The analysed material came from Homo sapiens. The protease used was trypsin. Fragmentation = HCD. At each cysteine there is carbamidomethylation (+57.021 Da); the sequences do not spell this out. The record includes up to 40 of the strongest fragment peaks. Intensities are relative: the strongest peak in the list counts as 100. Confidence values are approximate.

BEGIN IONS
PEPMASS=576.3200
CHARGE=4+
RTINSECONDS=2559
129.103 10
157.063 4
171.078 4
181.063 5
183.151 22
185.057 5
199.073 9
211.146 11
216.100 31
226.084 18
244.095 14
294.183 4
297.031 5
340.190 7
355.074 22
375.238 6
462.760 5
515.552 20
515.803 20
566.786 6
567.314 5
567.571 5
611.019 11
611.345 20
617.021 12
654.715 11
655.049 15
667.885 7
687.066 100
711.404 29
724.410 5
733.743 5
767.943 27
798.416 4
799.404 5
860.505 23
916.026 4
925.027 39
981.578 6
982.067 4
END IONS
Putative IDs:
  NEPIEGKLSLYRQQASIISR - 90%
Modifications: none
Formula: C100H168N30O32
Intensity explained: 78%
Taxon: Homo sapiens
Stretches of unproven order: N1-E2, G6-K7, Y11-I17, I18-R20
Peak annotations: int(PI-CO) 183.151; int(PI) 211.146; a2 216.100; b2-H2O 226.084; b2 244.095; int(EPI) 340.190; y3 375.238; y18^4+ 515.552; y18^4+ isotope 515.803; y10^2+ 611.345; y16^3+ 617.021; y17^3+ 654.715; y17^3+ isotope 655.049; y11^2+ 667.885; y18^3+ 687.066; y12^2+ 711.404; y13^2+ 767.943; y15^2+ 860.505; y16-H2O^2+ 916.026; y16^2+ 925.027; y17^2+ 981.578